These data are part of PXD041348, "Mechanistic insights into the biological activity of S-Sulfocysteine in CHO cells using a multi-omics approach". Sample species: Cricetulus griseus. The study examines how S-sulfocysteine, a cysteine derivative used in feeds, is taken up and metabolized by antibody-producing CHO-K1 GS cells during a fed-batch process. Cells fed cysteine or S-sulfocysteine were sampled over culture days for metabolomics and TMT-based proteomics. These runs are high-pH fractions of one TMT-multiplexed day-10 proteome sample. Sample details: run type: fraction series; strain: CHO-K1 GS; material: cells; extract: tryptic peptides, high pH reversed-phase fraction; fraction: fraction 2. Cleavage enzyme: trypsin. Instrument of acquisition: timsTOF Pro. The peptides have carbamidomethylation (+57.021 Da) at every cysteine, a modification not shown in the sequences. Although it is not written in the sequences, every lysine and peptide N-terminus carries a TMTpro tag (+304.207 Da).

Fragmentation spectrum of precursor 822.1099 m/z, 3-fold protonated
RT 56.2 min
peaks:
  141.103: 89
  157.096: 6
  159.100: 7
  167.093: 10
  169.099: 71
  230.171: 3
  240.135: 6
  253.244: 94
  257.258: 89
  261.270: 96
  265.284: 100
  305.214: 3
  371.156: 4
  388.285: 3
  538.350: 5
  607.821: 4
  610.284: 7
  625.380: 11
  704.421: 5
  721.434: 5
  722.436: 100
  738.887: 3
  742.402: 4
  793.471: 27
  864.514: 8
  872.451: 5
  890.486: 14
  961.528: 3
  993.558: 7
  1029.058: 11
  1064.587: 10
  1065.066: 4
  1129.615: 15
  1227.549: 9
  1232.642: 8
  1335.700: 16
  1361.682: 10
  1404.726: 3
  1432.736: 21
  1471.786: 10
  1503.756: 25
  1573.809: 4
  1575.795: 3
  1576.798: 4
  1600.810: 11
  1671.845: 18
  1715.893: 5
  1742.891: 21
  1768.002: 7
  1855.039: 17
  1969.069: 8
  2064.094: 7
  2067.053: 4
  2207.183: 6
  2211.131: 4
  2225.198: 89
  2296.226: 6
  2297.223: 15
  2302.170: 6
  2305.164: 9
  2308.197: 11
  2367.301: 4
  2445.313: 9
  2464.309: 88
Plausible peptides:
1. QRGM[Oxidation]IIEHEGDRPSSK | fairly high
Formula: C91[13C]14H176N28[15N]4O33S
Monoisotopic mass: 2463.3149 Da
Explained intensity: 19%
Backbone bonds with an ion: 4 of 15
Protein: Sodium/calcium exchanger 1 (Slc8a1, A0A8C2M014)
Position in protein: 268-283
Protein's organism: Cricetulus griseus
Annotated peaks: 722.436: y4; 2464.309: precursor; 1742.891: b12; 625.380: y3; 1471.786: b10; 993.558: y6; 704.421: y4-H2O; 538.350: y2; 305.214: tag ion